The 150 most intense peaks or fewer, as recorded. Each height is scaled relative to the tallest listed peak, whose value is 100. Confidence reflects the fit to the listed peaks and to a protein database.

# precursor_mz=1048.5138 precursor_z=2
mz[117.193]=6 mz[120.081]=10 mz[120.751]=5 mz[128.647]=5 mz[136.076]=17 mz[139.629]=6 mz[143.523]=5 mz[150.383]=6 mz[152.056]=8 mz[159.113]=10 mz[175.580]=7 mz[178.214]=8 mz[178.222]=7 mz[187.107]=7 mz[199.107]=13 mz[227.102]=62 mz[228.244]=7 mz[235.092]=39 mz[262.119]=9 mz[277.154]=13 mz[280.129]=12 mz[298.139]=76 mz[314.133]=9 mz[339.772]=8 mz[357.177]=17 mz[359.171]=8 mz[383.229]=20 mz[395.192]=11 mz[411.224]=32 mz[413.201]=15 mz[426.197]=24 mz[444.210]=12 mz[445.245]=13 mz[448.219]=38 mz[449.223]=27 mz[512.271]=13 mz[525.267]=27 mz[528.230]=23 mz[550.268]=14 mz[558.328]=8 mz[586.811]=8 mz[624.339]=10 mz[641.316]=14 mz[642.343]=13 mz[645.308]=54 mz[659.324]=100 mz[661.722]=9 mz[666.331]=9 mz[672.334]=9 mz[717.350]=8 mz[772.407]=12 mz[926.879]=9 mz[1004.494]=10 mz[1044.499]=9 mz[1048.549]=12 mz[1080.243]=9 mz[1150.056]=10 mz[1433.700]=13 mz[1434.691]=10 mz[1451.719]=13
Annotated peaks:
y2 +TD: 235.092
y6: 645.308
b2 +SV: 187.107
b5 +AGE: 444.210
b7 +VV: 642.343
b10 +FNT: 1004.494
b15: 1451.719
b5-H2O: 426.197
b6-H2O: 525.267
b7-H2O: 624.339
b11-NH3: 1044.499
b15-H2O: 1433.700
a2: 159.113
internal PEA-H2O: 280.129
internal PEA: 298.139
internal VAGE: 357.177
internal PEAI: 411.224
internal PEAIT: 512.271
Imm-F: 120.081
Imm-Y: 136.076
b15-H2O M+1: 1434.691
Plausible peptides:
1. SVAGEVVFNTGLGGYPEAITD (0.90)
Modifications: none
Elemental formula: C93H142N22O33
Explained intensity: 43%
Backbone bonds with an ion: 6 of 20
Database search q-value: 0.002
Protein match: Carbamoyl-phosphate synthase [ammonia], mitochondrial (CPS1, P31327)
Organism: Homo sapiens
Measured neutral mass: 2095.013 Da
Order not shown by the fragments: S1-V2, A3-E5, F8-T10, G11-Y15, P16-I19, T20-D21

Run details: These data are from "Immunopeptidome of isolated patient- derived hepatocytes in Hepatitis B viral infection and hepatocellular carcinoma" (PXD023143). The sample originates from Homo sapiens. Experimental condition: extract: HLA-I bound peptides (immunoprecipitation). The peptides were analyzed without enzymatic digestion. The instrument in this experiment was Orbitrap Fusion Lumos; ions were fragmented by HCD.